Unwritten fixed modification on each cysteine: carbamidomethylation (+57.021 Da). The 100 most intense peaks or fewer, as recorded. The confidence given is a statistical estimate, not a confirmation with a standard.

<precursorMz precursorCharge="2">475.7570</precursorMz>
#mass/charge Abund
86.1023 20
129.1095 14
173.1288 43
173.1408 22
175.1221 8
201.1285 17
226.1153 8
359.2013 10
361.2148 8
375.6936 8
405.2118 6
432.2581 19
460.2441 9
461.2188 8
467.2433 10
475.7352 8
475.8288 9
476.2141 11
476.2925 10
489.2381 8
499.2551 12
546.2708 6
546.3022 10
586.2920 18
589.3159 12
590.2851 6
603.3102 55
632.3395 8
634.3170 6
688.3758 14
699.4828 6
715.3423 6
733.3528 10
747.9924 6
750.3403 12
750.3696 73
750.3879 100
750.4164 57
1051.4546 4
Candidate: SIFGNAVSR
Certainty: highly likely, 90%
Molecular formula: C41H67N13O13 | Explained intensity: 45% | Cleavages seen: 6 of 8 | From protein: DNA mismatch repair protein Mlh1 (MLH1, P40692) | Protein positions: 218-226 | Species: Homo sapiens
Labelled peaks: 173.1288 is a2, 175.1221 is y1, 361.2148 is y3, 375.6936 is y7^2, 405.2118 is b4, 432.2581 is y4, 467.2433 is precursor-NH3^2, 546.3022 is y5, 586.2920 is y6-NH3, 590.2851 is b6, 603.3102 is y6, 733.3528 is y7-NH3, 750.3879 is y7

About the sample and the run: Species of origin: Homo sapiens. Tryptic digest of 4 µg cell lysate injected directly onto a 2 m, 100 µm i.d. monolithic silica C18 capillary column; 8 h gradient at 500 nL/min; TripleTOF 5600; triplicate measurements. Recorded for this sample: strain: induced pluripotent stem cell line 606A1, passage 46; material: cell lysate. Proteins were proteolysed with trypsin. The spectra were recorded on TripleTOF 5600.